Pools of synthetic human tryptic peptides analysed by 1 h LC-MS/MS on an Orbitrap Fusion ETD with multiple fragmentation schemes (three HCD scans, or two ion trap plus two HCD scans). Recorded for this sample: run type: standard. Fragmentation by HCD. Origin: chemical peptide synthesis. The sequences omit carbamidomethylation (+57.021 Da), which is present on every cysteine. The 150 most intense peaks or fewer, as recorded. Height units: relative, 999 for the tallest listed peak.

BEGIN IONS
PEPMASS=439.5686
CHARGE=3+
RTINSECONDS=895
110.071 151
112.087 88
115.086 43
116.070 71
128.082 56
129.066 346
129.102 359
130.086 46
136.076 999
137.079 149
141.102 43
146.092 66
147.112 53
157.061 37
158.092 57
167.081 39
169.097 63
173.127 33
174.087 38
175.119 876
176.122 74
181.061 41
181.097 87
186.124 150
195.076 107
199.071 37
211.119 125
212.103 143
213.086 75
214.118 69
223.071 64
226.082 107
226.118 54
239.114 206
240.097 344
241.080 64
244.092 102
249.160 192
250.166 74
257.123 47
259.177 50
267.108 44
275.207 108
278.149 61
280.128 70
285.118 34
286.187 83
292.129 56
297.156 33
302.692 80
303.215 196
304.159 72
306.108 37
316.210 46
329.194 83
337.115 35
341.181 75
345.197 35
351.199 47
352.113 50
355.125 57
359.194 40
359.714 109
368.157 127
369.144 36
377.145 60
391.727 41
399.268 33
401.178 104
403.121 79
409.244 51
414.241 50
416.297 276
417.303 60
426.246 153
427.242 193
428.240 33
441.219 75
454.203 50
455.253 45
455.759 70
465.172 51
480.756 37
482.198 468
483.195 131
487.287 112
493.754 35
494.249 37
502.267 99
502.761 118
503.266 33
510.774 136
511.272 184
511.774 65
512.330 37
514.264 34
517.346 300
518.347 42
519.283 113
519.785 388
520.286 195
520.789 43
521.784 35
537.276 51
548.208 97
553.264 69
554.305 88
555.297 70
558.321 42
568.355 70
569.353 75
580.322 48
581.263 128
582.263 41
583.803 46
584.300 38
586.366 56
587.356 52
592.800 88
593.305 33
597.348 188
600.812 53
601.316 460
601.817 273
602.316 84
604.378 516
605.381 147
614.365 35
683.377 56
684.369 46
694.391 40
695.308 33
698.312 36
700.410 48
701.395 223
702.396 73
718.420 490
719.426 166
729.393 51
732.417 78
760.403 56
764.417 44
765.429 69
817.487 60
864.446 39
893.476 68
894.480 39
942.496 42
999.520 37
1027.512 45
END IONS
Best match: QQENVNSTLKR (firm, 99%)
Elemental formula: C53H93N19O20
Calculated monoisotopic mass: 1315.6844 Da
Precursor mass error: -0.3 ppm
Intensity explained: 35%
Measured neutral mass: 1315.684 Da
Residues whose order the peaks leave open: E3-N4
Peak assignments: y1 at 175.119, y5 at 604.378, y6 at 718.420, b4-H2O at 482.198, b2-NH3 at 240.097, y4 at 517.346, y3 at 416.297, y6-NH3 at 701.395, b2-H2O at 239.114, y2 at 303.215, y6 isotope at 719.426, y5 isotope at 605.381, b5-H2O at 581.263, b3-H2O at 368.157, y6++ at 359.714, imm(R-NH3) at 112.087, y2-NH3 at 286.187, y5++ at 302.692, y1 isotope at 176.122, y6-NH3 isotope at 702.396, y3 isotope at 417.303, y7 at 817.487, y1-NH3 at 158.092, y5-H2O at 586.366, y5-NH3 at 587.356, y7++ at 409.244, y4++ at 259.177, y6-H2O at 700.410, b2 at 257.123, y6-NH3++ at 351.199, y4 isotope at 518.347, b5-H2O isotope at 582.263, b3-NH3 at 369.144, y9-H2O++ at 521.784, b6-H2O at 695.308, y3-NH3 at 399.268